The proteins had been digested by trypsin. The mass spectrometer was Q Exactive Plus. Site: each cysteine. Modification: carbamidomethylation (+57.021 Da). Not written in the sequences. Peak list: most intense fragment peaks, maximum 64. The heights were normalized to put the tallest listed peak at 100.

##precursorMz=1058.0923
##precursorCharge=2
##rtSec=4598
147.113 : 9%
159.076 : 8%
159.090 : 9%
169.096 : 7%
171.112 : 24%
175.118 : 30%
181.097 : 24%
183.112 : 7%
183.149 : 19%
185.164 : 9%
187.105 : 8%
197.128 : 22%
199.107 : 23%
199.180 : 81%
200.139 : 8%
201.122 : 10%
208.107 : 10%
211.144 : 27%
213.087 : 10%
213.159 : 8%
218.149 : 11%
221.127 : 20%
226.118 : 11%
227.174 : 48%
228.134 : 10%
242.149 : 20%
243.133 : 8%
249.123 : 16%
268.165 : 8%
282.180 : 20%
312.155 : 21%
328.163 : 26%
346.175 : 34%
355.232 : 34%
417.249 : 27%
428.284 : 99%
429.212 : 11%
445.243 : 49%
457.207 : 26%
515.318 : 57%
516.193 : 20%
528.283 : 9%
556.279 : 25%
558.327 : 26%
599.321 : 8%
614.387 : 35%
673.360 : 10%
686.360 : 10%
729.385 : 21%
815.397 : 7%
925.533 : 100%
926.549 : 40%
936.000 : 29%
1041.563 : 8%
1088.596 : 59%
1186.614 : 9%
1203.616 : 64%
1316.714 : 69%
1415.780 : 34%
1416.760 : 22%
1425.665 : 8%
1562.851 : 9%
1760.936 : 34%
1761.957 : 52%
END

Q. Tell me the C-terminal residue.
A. Lysine (K).

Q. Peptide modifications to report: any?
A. No reportable modification.

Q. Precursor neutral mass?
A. Mass (neutral) 2114.170 Da, computed as (m/z − 1.00728) × 2.

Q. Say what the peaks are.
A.
y1+	147.113
int. PT-CO	171.112
int. PT-H2O	181.097
int. PL-CO	183.149
int. VI-CO	185.164
int. PV	197.128
int. PT	199.107
a2+	199.180
y2-H2O+	200.139
y2-NH3+	201.122
int. PL	211.144
int. VI	213.159
y2+	218.149
int. TF-CO	221.127
int. QP	226.118
b2+	227.174
int. IQ	242.149
int. TF	249.123
int. PLA	282.180
int. PVD	312.155
int. PTF-H2O	328.163
int. PTF	346.175
b3+	355.232
y4+	428.284
int. PTFV	445.243
y5+	515.318
int. PTFVI	558.327
y6+	614.387
y9+	925.533
y17-H2O++	936.000
y10+	1088.596
y11-NH3+	1186.614
y11+	1203.616
y12+	1316.714
y13+	1415.780
y14+	1562.851
y16+	1760.936

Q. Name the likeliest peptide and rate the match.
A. LIQPTFVIDYPVDVSPLAK
Estimated probability: 99%
Runners-up: none found

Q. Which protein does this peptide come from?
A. lysine--tRNA ligase (PTTT1_LOCUS4460, A0A8J9SVP0), residues 280 to 298.

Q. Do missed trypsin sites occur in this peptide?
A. Missed cleavages: none.

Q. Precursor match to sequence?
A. The m/z should be 1058.0904 in theory, so the error is +1.8 ppm.

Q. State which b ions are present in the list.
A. b2 and b3.